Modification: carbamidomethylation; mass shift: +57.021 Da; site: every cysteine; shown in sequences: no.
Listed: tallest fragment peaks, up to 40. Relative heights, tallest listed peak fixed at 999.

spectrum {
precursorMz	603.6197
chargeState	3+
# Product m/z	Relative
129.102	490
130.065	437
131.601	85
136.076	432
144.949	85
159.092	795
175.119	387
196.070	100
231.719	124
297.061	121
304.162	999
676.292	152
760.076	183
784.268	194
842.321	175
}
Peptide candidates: {"KIFDLQDWSQEDER": 0.60}
Fragment matches:
- y2, 304.162
- imm W, 159.092
- y1, 175.119
- y5, 676.292

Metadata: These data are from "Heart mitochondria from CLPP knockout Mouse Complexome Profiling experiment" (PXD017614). Biological source: Mus musculus. The sample: material: heart mitochondria; extract: digitonin, BN-PAGE gel slices. The peptides come from proteins digested with trypsin. For these measurements the instrument was Q Exactive. Fragments with a clear isotope pattern were recalculated as singly charged ions.